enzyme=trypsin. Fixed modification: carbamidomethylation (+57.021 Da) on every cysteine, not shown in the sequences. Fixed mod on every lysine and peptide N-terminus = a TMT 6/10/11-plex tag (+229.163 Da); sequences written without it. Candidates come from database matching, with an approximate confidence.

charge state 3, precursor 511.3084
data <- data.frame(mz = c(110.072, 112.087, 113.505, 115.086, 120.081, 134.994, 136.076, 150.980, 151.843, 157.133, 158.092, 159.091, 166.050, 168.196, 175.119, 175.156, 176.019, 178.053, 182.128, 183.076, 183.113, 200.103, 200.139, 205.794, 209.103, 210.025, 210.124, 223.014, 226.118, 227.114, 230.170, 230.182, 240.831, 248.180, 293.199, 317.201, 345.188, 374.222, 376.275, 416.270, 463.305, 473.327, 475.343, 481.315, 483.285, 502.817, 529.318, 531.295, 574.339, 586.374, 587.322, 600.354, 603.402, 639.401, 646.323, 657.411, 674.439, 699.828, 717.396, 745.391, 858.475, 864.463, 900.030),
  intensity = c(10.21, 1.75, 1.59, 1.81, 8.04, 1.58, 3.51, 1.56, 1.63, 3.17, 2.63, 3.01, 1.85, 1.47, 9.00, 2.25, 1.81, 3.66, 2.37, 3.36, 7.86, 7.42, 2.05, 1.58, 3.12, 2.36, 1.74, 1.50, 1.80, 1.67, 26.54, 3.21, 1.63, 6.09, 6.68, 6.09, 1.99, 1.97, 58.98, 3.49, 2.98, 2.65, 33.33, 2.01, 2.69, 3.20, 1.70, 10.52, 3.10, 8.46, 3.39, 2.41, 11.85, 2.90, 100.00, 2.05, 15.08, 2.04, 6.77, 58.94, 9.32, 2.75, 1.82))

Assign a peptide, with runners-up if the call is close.
1. SVDDVIAQVK	very strong, 99%

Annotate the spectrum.
b(4)	646.323
y(1)	376.275
b(5)	745.391
y(2)	475.343
cleaved tag	230.170
y(4)	674.439
y(3)	603.402
b(3)	531.295
b(6)	858.475
y(3)-NH3	586.374
internal AQ	200.103
a(5)	717.396
b(1)	317.201
b(2)	416.270
y(4)-NH3	657.411

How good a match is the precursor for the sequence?
From the calculated m/z, 511.3080, an error of +0.7 ppm follows.

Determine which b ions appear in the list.
b1, b2, b3, b4, b5 and b6.

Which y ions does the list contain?
y1, y2, y3 and y4.

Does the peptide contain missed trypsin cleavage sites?
Zero missed sites.